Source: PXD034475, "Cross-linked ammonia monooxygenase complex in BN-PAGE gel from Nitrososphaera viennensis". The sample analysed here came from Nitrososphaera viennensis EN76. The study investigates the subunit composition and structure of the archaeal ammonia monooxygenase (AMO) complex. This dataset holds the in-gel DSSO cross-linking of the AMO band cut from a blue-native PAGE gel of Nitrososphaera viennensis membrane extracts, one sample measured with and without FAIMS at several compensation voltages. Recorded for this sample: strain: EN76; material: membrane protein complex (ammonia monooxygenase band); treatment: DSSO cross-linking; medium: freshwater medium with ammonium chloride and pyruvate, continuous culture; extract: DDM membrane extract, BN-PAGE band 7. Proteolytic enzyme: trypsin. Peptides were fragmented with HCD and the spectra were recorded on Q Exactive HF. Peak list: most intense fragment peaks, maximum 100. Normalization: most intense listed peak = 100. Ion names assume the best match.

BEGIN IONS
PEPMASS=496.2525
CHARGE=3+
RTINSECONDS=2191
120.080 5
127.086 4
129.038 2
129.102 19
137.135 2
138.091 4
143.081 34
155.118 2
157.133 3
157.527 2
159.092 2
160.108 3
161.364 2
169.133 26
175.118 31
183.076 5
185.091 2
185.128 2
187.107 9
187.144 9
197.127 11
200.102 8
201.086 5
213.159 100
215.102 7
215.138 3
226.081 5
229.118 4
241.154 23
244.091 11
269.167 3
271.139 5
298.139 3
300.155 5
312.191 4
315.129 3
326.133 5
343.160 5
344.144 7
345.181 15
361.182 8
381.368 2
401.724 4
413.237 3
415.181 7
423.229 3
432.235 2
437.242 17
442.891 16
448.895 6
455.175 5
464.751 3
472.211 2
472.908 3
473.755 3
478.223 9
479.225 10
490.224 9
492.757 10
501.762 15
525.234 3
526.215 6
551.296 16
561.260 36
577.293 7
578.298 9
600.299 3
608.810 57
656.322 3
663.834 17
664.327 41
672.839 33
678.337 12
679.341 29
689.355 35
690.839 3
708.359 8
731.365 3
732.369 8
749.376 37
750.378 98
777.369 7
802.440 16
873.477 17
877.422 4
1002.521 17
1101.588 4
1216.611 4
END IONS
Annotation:
608.810,y11++
664.327,y12-NH3++
561.260,y5
689.355,y6
143.081,b2
672.839,y12++
175.118,y1
1002.521,y9
873.477,y8
663.834,y12-H2O++
437.242,y8++
802.440,y7
551.296,y10++
345.181,y6++
501.762,y9++
244.091,int QD
492.757,y9-H2O++
187.107,int DV-CO
490.224,y4
200.102,int AQ
361.182,y3
708.359,y13++
344.144,int DVE
215.102,int DV
415.181,int DVEA
448.895,y12+++
201.086,int EA
326.133,int DVE-H2O
343.160,int QDV
183.076,int EA-H2O
271.139,b3
300.155,int VEA
1216.611,y11
229.118,int VE
401.724,y7++
1101.588,y10
157.133,int AI-CO
600.299,y11-NH3++
413.237,int VEAI
315.129,int AQD
472.211,y4-H2O
185.128,int AI
Proposed peptide: AAQDVEAIKAEADR
Estimated confidence: 0.99
PTMs: none | Molecular formula: C61H103N19O24 | Theoretical neutral mass: 1485.7423 Da | Precursor error: -4.5 ppm | Intensity explained: 51% | Cleavages seen: 12 of 13 | Neutral mass: 1485.736 Da | Order not fixed by the main ion series: A12-D13